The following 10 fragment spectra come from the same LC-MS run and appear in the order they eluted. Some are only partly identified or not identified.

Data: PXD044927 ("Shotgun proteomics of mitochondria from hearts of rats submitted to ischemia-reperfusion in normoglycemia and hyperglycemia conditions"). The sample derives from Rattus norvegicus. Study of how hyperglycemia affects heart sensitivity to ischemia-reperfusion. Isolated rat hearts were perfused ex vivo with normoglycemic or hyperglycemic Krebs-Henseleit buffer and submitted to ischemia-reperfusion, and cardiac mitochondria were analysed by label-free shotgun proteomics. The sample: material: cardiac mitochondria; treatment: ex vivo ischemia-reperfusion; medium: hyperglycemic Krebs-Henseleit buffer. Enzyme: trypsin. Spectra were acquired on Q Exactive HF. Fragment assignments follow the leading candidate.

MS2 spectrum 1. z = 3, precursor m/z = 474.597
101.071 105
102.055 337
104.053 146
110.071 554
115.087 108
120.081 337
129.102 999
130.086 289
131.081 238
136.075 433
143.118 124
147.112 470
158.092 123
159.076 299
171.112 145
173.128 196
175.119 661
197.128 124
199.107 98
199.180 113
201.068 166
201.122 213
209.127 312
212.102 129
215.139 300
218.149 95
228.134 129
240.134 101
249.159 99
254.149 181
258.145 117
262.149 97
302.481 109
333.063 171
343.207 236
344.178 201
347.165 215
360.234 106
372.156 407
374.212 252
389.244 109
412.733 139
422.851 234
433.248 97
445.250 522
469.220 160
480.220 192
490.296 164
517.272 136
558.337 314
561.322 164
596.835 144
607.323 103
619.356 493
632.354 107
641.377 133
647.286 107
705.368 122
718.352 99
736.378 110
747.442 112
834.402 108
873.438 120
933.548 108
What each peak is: 175.119 y1 +R, 262.149 y2 +S, 619.356 y5 +PIF, 747.442 y6 +K, 933.548 y8 +SV, 561.322 y10++ +ST, 596.835 y11++ +A, 632.354 y12++ +A, 159.076 b2 +AS, 158.092 y1-NH3, 212.102 b3-H2O, 131.081 a2, 120.081 immonium F
Candidate: ASAASTSVKPIFSR [99%]

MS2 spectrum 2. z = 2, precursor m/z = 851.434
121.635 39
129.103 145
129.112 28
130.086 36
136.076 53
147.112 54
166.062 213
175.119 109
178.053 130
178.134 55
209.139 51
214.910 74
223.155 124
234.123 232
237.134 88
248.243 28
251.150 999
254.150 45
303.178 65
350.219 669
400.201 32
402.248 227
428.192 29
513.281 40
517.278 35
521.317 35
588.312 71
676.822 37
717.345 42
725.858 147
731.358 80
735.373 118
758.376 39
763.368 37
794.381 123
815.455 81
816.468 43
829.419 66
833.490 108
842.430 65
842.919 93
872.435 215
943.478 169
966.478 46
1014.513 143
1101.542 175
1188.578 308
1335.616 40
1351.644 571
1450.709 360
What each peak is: 175.119 y1 +R, 303.178 y3 +AG, 402.248 y4 +V, 517.278 y5 +D, 588.312 y6 +A, 735.373 y7 +F, 872.435 y8 +H, 943.478 y9 +A, 1014.513 y10 +A, 1101.542 y11 +S, 1188.578 y12 +S, 1351.644 y13 +Y, 1450.709 y14 +V, 725.858 y14++, 794.381 y15++ +H, 251.150 b2 +LH, 350.219 b3 +V, 513.281 b4 +Y, 758.376 b7 +SSA, 829.419 b8 +A, 966.478 b9 +H, 717.345 y14-NH3++, 223.155 a2, 209.139 HV-CO internal, 237.134 HV internal, 400.201 HVY internal, 129.112 immonium R, 136.076 immonium Y
Candidate: LHVYSSAAHFADVAGR at M+1 [99%]

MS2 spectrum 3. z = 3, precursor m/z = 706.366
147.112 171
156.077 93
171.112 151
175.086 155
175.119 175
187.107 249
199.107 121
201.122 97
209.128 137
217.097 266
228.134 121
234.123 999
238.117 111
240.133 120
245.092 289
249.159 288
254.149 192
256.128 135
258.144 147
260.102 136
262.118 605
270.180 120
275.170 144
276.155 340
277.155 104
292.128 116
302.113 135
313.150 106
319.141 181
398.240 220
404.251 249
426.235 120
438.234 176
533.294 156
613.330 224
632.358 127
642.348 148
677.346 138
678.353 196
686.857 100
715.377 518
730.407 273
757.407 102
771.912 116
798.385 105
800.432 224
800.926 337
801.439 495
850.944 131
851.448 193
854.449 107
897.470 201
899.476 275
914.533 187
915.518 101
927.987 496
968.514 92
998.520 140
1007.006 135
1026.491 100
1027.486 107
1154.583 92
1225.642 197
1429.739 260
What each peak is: 276.155 y2 +KE, 404.251 y3 +K, 533.294 y4 +E, 632.358 y5 +V, 897.470 y7 +HQ, 998.520 y8 +T, 1225.642 y11 +GGL, 613.330 y11++, 686.857 y12++ +F, 1429.739 y13 +G, 715.377 y13++, 771.912 y14++ +I, 800.432 y15++ +G, 850.944 y16++ +T, 899.476 y17++ +P, 927.987 y18++ +G, 262.118 b2 +NF, 319.141 b3 +G, 258.144 y2-H2O, 678.353 y12-NH3++, 245.092 b2-NH3, 302.113 b3-NH3, 234.123 a2, 171.112 GI internal, 199.107 PT internal, 228.134 QV internal, 238.117 GPT-H2O internal, 256.128 GPT internal, 313.150 GPTG internal, 426.235 PTGIG internal, 851.448 y16++ 13C
Candidate: NFGPTGIGFGGLTHQVEKKE at M+1 [99%]

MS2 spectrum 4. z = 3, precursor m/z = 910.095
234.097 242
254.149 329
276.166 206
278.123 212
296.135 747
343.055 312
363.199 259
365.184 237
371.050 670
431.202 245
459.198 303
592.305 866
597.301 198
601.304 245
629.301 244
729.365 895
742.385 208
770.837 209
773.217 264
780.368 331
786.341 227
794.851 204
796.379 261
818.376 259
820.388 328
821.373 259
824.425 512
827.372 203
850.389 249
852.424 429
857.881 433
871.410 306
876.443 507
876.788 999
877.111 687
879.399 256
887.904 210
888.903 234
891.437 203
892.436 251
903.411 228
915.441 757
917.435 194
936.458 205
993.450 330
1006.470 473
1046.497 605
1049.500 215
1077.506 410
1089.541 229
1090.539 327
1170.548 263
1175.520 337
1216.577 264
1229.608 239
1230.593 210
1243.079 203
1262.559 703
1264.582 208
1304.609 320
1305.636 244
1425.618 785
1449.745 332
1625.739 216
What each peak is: 276.166 y2 +TR, 363.199 y3 +S, 592.305 y5 +TQ, 729.365 y6 +H, 365.184 y6++, 915.441 y7 +W, 1175.520 y9 +EM, 1262.559 y10 +S, 1425.618 y11 +Y, 1625.739 y13 +SI, 296.135 b3 +GTH, 459.198 b4 +Y, 629.301 b6 +GL, 742.385 b7 +L, 278.123 b3-H2O, 1170.548 b12-H2O, 431.202 a4, 903.411 p-H2O+++
Candidate: GTHYGLLANSSSIYSEMWHTQSTR at M+2 [98%]

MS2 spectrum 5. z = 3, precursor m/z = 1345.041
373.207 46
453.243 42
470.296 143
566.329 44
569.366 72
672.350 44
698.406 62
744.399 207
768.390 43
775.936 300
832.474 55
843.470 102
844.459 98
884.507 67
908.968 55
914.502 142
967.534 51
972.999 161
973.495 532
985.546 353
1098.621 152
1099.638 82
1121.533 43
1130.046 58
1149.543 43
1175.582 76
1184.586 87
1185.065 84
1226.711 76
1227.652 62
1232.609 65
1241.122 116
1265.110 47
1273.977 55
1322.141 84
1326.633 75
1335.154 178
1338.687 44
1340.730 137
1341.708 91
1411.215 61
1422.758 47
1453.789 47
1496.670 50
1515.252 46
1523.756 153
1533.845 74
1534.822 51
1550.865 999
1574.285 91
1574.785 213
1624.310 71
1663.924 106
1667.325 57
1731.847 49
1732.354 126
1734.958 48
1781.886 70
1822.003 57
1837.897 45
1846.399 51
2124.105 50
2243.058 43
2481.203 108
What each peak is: 373.207 y3 +PEK, 744.399 y6 +SQR, 843.470 y7 +V, 914.502 y8 +A, 1098.621 y10 +IA, 1340.730 y12 +NQ, 1453.789 y13 +I, 1550.865 y14 +P, 775.936 y14++, 1663.924 y15 +L, 832.474 y15++, 1734.958 y16 +A, 1822.003 y17 +S, 1411.215 y25++, 1574.785 y28++ +TPE, 1624.310 y29++ +V, 1732.354 y31++ +ES, 1781.886 y32++ +V, 1846.399 y33++ +E, 1273.977 y34+++ +K, 470.296 b4, 569.366 b5 +V, 698.406 b6 +E, 884.507 b8 +SV, 985.546 b9 +T, 1149.543 b20++, 1185.065 b21++ +A, 1533.845 y14-NH3, 1837.897 y33-NH3++, 967.534 b9-H2O, 1232.609 b22-H2O++, 1515.252 b27-H2O++, 1338.687 p-H2O+++, 453.243 PINQ internal, 566.329 PINQI internal
Candidate: VLKEVESVTPEHC[Nethylmaleimide]IFASN[Deamidated]TSALPINQIAAVSQRPEK at M+1 [80%]; alternatively VLKEVESVTPEHC[Nethylmaleimide]IFASNTSALPINQIAAVSQRPEK at M+2 [5%]

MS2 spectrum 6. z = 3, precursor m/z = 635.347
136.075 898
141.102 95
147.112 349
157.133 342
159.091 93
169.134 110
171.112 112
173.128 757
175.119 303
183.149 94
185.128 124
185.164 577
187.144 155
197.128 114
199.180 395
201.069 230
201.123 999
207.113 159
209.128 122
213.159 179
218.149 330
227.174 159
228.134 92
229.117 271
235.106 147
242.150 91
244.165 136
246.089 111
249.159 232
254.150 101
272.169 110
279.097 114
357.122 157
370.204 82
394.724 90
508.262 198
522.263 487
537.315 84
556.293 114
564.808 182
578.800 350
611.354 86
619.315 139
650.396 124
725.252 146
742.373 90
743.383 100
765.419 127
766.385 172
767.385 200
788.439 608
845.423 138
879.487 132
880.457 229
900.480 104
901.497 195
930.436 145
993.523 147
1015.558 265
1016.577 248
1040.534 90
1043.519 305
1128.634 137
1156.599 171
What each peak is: 175.119 y1 +R, 272.169 y2 +P, 788.439 y7, 394.724 y7++, 1015.558 y9 +NL, 1128.634 y10 +L, 213.159 b2 +VL, 185.164 a2
Candidate: VLGFC[Nethylmaleimide]QLNLPSGKFPR at M+3 [50%]; alternatively VLGFC[Nethylmaleimide]Q[Deamidated]LNLPSGKFPR at M+2 [25%]

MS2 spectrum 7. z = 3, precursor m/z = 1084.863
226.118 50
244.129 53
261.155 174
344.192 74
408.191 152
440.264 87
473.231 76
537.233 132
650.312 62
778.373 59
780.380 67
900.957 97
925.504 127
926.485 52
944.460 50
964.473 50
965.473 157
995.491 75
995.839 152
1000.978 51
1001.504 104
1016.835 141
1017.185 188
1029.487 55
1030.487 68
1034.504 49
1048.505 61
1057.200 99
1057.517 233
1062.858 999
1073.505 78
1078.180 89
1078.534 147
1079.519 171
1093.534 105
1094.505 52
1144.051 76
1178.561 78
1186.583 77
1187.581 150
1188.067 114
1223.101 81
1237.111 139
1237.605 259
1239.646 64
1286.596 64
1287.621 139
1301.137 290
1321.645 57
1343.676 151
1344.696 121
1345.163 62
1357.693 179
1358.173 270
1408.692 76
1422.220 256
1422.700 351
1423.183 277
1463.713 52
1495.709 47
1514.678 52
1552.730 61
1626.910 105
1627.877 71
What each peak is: 261.155 y2 +NK, 408.191 y3 +M[Oxidation], 537.233 y4 +E, 650.312 y5 +I, 778.373 y6 +Q, 964.473 y8 +SV, 1321.645 y13, 1016.835 y27+++, 944.460 b8, 1073.505 b9 +E, 1186.583 b10 +I, 900.957 b15++, 965.473 b16++ +E, 1000.978 b17++ +A, 1029.487 b18++ +G, 1093.534 b20++ +GA, 1144.051 b21++ +T, 1187.581 b22++ +S, 1237.111 b23++ +V, 1301.137 b24++ +Q, 1357.693 b25++ +I, 1422.220 b26++ +E, 1495.709 b27++ +M[Oxidation], 1552.730 b28++ +N, 244.129 y2-NH3, 344.192 y3-CH4SO, 473.231 y4-CH4SO, 1048.505 y9-NH3, 1408.692 y25-H2O++, 1178.561 b22-H2O++, 1062.858 p-CH4SO+++, 1078.180 p-H2O+++, 1078.534 p-NH3+++, 1237.605 b23++ 13C
Candidate: SDLTRELEEISERLEEAGGATSVQIEM[Oxidation]NK at M+2 [99%]

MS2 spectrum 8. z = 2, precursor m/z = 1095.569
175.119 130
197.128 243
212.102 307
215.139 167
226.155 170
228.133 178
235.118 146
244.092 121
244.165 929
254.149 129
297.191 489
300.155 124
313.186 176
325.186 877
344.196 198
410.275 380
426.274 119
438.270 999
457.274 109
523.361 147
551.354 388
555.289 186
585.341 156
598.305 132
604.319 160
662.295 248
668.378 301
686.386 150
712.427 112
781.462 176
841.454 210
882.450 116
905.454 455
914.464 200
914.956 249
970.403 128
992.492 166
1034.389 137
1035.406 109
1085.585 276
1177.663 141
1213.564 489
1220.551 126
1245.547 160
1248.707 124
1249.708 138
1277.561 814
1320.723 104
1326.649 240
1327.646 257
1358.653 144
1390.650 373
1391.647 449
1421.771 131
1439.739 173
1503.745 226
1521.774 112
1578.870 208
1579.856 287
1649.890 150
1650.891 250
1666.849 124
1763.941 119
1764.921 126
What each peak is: 244.165 y2 +PK, 457.274 y4 +NV, 604.319 y5 +M[Oxidation], 905.454 y8 +PGF, 992.492 y9 +S, 1220.551 y10 +C[Nethylmaleimide], 1277.561 y11 +G, 1390.650 y12 +I, 1503.745 y13 +L, 914.464 y17++, 215.139 b2 +LT, 686.386 b7, 226.155 y2-H2O, 841.454 y8-CH4SO, 1213.564 y11-CH4SO, 1326.649 y12-CH4SO, 1439.739 y13-CH4SO, 197.128 b2-H2O, 344.196 b3-H2O, 555.289 b6-H2O, 668.378 b7-H2O, 781.462 b8-H2O, 212.102 PGG internal, 228.133 GGL internal, 325.186 PGGL internal, 438.270 PGGLL internal, 551.354 PGGLLI internal, 662.295 PGFM[Oxidation]NV internal, 1327.646 y12-CH4SO 13C, 1391.647 y12 13C
Candidate: LTFPGGLLIGC[Nethylmaleimide]SPGFM[Oxidation]NVPK at M+1 [99%]

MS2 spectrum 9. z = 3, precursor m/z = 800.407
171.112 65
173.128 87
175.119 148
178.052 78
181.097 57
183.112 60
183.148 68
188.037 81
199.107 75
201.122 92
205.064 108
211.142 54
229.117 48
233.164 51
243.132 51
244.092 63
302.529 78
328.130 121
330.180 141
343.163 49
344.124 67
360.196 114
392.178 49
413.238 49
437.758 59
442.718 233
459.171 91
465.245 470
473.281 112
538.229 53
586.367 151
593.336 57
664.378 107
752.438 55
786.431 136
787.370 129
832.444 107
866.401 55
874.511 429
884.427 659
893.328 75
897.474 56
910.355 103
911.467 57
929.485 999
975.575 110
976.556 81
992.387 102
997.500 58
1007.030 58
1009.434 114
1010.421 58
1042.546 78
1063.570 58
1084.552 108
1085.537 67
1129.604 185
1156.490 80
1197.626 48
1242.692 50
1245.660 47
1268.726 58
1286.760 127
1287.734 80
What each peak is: 175.119 y1 +R, 593.336 y5, 664.378 y6 +A, 874.511 y8 +PL, 437.758 y8++, 975.575 y9 +T, 1286.760 y12 +PTL, 328.130 b2 +VC[Nethylmaleimide], 459.171 b3 +M, 1268.726 y12-H2O
Candidate: VC[Nethylmaleimide]MVYDLYPTLTPLAIAYAR at M+1 [90%]

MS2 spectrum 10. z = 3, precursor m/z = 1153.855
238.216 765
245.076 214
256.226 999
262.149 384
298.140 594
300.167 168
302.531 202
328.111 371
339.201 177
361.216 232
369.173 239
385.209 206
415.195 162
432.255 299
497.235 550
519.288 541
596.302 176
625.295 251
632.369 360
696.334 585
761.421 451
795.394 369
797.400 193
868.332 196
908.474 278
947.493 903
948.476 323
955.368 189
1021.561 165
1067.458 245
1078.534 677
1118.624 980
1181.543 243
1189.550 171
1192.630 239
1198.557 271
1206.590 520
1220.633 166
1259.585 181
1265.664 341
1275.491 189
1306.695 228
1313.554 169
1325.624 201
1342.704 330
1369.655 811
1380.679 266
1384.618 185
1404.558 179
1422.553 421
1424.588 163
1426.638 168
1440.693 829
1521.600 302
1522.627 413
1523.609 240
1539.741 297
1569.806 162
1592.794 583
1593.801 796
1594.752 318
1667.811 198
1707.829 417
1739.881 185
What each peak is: 262.149 y2 +SR, 361.216 y3 +V, 432.255 y4 +A, 519.288 y5 +S, 632.369 y6 +L, 761.421 y7 +E, 947.493 y8 +W, 1078.534 y9 +M, 1206.590 y10 +Q, 1369.655 y11 +Y, 1440.693 y12 +A, 1539.741 y13 +V, 1667.811 y14 +Q, 1275.491 b12, 1422.553 b13 +F, 1189.550 y10-NH3, 1404.558 b13-H2O, 298.140 PEA internal, 369.173 PEAA internal, 497.235 PEAAQ internal, 596.302 PEAAQV internal
Candidate: LC[Nethylmaleimide]GGDDDAAGQFFPEAAQVAYQMWELSAVSR at M+2 [98%]